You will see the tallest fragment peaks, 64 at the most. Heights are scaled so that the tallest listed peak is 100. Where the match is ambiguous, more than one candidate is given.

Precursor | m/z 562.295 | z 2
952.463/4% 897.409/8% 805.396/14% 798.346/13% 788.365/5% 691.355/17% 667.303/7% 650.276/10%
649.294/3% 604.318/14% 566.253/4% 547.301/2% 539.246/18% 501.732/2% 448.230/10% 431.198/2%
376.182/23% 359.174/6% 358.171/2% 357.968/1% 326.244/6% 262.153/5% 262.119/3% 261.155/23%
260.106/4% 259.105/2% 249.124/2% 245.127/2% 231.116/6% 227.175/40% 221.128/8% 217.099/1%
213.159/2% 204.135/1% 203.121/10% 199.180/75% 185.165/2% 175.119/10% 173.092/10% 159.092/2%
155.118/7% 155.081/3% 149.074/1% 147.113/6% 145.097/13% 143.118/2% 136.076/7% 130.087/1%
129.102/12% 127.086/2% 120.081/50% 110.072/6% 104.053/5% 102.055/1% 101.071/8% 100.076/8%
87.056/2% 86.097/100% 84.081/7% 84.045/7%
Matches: {"LIVMQYN[Deamidated]GGK": 0.99}
Formula: C50H82N12O15S; Matched intensity: 65%; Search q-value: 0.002; Neutral mass: 1122.575 Da; Residues the ladder does not order: none
Assigned peaks: 84.05 = imm Q-NH3, 84.08 = imm K-NH3, 86.10 = imm L/I, 101.07 = imm Q, 104.05 = imm M, 129.10 = y1-H2O, 130.09 = y1-NH3, 136.08 = imm Y, 147.11 = y1, 185.17 = IV-CO internal, 199.18 = a2, 203.12 = VM-CO internal, 204.14 = y2, 213.16 = IV internal, 227.18 = b2, 231.12 = VM internal, 260.11 = MQ internal, 261.16 = y3, 326.24 = b3, 358.17 = y4-H2O, 359.17 = VMQ internal, 376.18 = y4, 539.25 = y5, 650.28 = y6-NH3, 667.30 = y6, 798.35 = y7, 897.41 = y8

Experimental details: Enzymatic digestion was performed using trypsin. Mass spectrometer: Q Exactive.